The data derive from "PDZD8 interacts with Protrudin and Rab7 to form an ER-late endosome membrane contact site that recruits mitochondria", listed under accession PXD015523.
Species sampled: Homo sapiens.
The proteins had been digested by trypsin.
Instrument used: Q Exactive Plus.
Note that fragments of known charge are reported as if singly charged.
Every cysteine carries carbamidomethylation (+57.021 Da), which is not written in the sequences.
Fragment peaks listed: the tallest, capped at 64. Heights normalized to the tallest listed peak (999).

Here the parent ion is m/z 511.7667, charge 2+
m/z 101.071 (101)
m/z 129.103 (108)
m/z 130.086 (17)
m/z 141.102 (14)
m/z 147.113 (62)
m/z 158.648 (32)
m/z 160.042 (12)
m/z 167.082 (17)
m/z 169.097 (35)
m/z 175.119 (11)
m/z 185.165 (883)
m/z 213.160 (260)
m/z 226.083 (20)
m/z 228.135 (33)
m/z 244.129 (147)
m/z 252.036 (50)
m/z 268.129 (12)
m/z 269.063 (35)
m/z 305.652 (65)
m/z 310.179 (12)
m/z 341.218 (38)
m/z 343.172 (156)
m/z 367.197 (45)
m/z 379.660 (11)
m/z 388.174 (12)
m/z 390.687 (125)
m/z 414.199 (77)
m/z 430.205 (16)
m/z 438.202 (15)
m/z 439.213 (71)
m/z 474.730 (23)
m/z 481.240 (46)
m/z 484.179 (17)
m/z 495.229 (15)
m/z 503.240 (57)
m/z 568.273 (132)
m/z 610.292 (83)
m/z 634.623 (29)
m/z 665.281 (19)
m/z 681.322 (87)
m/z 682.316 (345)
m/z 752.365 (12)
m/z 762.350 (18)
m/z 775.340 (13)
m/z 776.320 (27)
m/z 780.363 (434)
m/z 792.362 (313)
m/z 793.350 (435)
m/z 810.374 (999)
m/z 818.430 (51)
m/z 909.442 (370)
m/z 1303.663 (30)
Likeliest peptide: IVQNSNGYK - confident
Calculated monoisotopic mass: 1021.5193 Da; Backbone bonds with an ion: 8 of 8; Protein's organism: Homo sapiens; Observed mass: 1021.519 Da; Order taken from the database: none
Fragment ions:
101.071 → Imm-Q
129.103 → y1-H2O
130.086 → y1-NH3
147.113 → y1
185.165 → a2
213.160 → b2
228.135 → int VQ
310.179 → y2
341.218 → b3
367.197 → y3
481.240 → y4
568.273 → y5
682.316 → y6
792.362 → y7-H2O
793.350 → y7-NH3
810.374 → y7
909.442 → y8